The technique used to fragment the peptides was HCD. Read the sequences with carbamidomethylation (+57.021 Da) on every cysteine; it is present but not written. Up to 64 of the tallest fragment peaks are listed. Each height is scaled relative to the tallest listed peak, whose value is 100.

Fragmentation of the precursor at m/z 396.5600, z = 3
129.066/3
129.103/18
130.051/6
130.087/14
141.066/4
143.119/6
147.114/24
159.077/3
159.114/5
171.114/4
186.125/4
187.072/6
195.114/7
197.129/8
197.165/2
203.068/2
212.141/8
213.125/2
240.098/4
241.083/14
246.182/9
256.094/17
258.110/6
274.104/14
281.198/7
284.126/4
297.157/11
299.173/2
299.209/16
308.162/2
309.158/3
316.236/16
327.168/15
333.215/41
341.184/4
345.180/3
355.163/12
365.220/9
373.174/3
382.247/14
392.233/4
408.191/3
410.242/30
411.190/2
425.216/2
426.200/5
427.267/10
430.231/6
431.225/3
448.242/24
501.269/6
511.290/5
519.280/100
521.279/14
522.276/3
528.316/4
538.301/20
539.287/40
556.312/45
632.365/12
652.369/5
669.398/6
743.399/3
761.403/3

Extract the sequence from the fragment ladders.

The precursor is at m/z 396.5600, its charge is 3+, and its neutral mass is 1186.658 Da.

y-ion series, C-terminus onward, starting at 19.018 (water plus a proton):
y1 147.114: +128.096 = K
y2 246.182: +99.068 = V
y3 333.215: +87.033 = S
y4 448.242: +115.027 = D
y5 519.280: +71.038 = A
y6 632.365: +113.085 = L/I
y7 761.403: +129.038 = E
Intact peptide (MH+) less the final y ion: 426.26 = an unassigned stretch

b series | from N-terminus | start H+ (1.007):
b2 186.125: +185.118 = perhaps G + K (order unknown)
b3 299.209: +113.084 = L/I
b4 427.267: +128.058 = Q
b5 556.312: +129.045 = E
b6 669.398: +113.086 = L/I

What the steps support is [185.118]LQELADSVK; they leave the rest open. L stands for leucine or isoleucine, which have the same mass.

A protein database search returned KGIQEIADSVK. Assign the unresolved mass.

Gap 185.118 -> KG (185.116)
Its calculated mass is 1186.656 Da, and the precursor gives 1186.658.

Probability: 0.99
Explained peaks:
y5: 519.28
b5: 556.31
y3: 333.22
b5-NH3: 539.29
b4-NH3: 410.24
y4: 448.24
y1: 147.11
b5-H2O: 538.30
y1-H2O: 129.10
int ADS-H2O: 256.09
b3: 299.21
int ADS: 274.10
y1-NH3: 130.09
y6: 632.37
b4: 427.27
y2: 246.18
b3-H2O: 281.20
y5-H2O: 501.27
int AD: 187.07
b6: 669.40
int QE: 258.11
int GI-CO: 143.12
y4-H2O: 430.23
b6-NH3: 652.37
a5: 528.32
int QE-H2O: 240.10
b2: 186.13
int GI: 171.11
y7: 761.40
int ADSV: 373.17
y7-H2O: 743.40
int AD-CO: 159.08
int DS: 203.07
int GIQ: 299.17